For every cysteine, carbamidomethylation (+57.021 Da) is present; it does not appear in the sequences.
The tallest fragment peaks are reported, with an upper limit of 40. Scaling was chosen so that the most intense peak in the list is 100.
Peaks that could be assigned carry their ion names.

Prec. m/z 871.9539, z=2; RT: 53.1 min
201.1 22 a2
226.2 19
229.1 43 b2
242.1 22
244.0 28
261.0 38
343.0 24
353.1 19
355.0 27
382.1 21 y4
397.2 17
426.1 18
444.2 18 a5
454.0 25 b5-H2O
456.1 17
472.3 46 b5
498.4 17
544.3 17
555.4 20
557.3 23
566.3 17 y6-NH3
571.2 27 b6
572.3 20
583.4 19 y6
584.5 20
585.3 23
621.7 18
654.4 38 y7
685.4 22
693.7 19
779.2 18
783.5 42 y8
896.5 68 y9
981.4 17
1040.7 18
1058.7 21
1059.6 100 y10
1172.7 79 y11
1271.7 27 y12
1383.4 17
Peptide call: VEAGDVIYIEANSGAVK(+8.01)
Confidence in the match: confident, 99%
Modifications: a heavy SILAC label on K17; Chemical formula: C70[13C]6H123N17[15N]2O27; Bond coverage: 9 of 16; From protein: RuvB-like 1 (RUVBL1, Q9Y265); Precursor neutral mass: 1741.893 Da

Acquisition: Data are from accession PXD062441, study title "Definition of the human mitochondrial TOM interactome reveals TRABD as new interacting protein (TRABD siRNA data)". Species of origin: Homo sapiens. Sample details: strain: HEK293 Flp-In T-REx; material: whole cell lysate; medium: SILAC DMEM high glucose with 10% dialyzed FBS; time: 72 h after siRNA transfection; silac mix: TRABD siRNA versus non-targeting siRNA. Enzymatic digestion was performed using trypsin. Spectra from Orbitrap Ascend, fragmentation method HCD. Fragment tolerance: 0.5 m/z.